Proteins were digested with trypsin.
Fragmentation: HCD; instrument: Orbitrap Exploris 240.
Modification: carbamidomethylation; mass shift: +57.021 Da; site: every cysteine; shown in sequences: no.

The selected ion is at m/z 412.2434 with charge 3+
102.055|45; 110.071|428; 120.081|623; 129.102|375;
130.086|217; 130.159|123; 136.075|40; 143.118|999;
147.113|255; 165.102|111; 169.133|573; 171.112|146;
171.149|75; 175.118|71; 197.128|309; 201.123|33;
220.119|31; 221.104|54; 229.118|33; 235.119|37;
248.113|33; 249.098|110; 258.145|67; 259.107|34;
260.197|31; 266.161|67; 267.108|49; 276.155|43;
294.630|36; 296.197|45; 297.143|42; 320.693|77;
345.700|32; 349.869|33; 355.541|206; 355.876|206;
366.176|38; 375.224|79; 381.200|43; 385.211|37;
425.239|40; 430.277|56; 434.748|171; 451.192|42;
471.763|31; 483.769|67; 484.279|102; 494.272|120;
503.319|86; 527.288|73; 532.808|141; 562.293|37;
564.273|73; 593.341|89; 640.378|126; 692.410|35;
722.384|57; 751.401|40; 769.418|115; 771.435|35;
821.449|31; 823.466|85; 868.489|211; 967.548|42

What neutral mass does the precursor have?
From (m/z − 1.00728) × 3 we get 1233.708 Da.

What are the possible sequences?
GIPVVEHKVEK - very high, 99%

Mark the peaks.
- 102.055: imm. E
- 110.071: imm. H
- 129.102: y1-H2O
- 130.086: y1-NH3
- 143.118: a2
- 147.113: y1
- 169.133: internal PV-CO
- 171.112: b2
- 197.128: internal PV
- 201.123: internal VE-CO
- 229.118: internal VE
- 249.098: internal EH-H2O
- 258.145: y2-H2O
- 266.161: internal HK
- 267.108: internal EH
- 276.155: y2
- 296.197: internal PVV
- 320.693: y5(2+)
- 355.541: y9(3+)
- 355.876: y9(3+) 13C
- 366.176: internal VEH
- 375.224: y3
- 385.211: y6(2+)
- 425.239: internal PVVE
- 434.748: y7(2+)
- 484.279: y8(2+)
- 494.272: internal VEHK
- 503.319: y4
- 532.808: y9(2+)
- 640.378: y5
- 751.401: y6-H2O
- 769.418: y6
- 868.489: y7
- 967.548: y8